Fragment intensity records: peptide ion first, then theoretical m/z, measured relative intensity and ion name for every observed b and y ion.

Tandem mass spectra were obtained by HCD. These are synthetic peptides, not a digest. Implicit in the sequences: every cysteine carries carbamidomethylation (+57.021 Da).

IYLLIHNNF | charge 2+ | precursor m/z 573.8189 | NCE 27
```text
x=166.086 y=7 [y1]
x=277.155 y=75 [b2]
x=280.129 y=2 [y2]
x=390.239 y=23 [b3]
x=394.172 y=3 [y3]
x=435.745 y=2 [y7++]
x=491.279 y=2 [b8++]
x=503.323 y=5 [b4]
x=517.277 y=2 [y8++]
x=531.231 y=33 [y4]
x=644.315 y=27 [y5]
x=753.466 y=2 [b6]
x=757.399 y=38 [y6]
x=867.509 y=3 [b7]
x=870.483 y=100 [y7]
x=981.552 y=4 [b8]
x=1033.547 y=30 [y8]
```

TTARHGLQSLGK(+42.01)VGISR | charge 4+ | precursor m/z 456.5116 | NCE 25
```text
x=175.119 y=3 [y1]
x=262.151 y=13 [y2]
x=266.166 y=7 [y5++]
x=351.219 y=1 [y6++]
x=375.235 y=11 [y3]
x=430.241 y=1 [b4]
x=431.574 y=5 [b12+++]
x=432.257 y=100 [y4]
x=476.752 y=11 [b9++]
x=531.325 y=40 [y5]
x=533.294 y=11 [b10++]
x=561.804 y=20 [b11++]
x=567.300 y=1 [b5]
x=646.857 y=72 [b12++]
x=696.391 y=4 [b13++]
x=697.399 y=1 [y13++]
x=724.902 y=5 [b14++]
x=758.452 y=3 [y7]
x=1122.601 y=1 [b11]
```

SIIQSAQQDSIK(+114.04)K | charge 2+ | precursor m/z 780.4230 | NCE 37
```text
x=147.113 y=13 [y1]
x=201.123 y=86 [b2]
x=314.207 y=15 [b3]
x=389.251 y=100 [y2]
x=502.335 y=20 [y3]
x=589.367 y=38 [y4]
x=704.394 y=30 [y5]
x=832.452 y=18 [y6]
x=960.511 y=13 [y7]
x=1031.548 y=31 [y8]
x=1118.580 y=46 [y9]
x=1246.639 y=10 [y10]
```